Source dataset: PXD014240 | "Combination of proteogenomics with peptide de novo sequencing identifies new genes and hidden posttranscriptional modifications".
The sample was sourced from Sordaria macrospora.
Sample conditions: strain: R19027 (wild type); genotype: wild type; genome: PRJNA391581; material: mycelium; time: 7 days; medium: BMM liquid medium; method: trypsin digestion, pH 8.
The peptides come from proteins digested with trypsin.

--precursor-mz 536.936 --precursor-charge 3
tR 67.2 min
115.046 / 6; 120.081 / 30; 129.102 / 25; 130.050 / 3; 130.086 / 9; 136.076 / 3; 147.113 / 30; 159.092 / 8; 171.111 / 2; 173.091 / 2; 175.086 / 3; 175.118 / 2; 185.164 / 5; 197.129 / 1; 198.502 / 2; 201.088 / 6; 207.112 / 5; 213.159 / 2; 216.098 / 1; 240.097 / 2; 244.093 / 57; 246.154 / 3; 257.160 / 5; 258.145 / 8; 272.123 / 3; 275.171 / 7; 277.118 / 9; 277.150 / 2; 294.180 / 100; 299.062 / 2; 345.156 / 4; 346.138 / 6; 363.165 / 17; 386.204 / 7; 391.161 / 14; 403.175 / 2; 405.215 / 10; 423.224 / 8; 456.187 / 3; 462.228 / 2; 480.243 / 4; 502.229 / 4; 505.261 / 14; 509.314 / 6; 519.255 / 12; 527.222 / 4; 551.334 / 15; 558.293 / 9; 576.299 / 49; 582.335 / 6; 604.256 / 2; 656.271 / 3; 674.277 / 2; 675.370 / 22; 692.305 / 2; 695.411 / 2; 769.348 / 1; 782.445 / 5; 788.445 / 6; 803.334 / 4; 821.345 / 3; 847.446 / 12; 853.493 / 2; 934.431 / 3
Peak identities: F immonium at 120.081, y1-H2O+ at 129.102, y1-NH3+ at 130.086, y1+ at 147.113, W immonium at 159.092, a2+ at 207.112, y2-H2O+ at 257.160, y2-NH3+ at 258.145, int(AEA) at 272.123, y2+ at 275.171, int(SWA) at 345.156, y3-H2O+ at 386.204, b3-H2O+ at 403.175, y4+ at 505.261, y5-H2O+ at 558.293, y5+ at 576.299, y6+ at 675.370, b6+ at 692.305, y7+ at 788.445, b7-H2O+ at 803.334, b7+ at 821.345, b8+ at 934.431
First choice: FSWAEAELVATEQK
Confidence: confident, 99%
Elemental formula: C73H109N17O24
Theoretical neutral mass: 1607.7831 Da
Intensity explained: 42%
Bond coverage: 7 of 13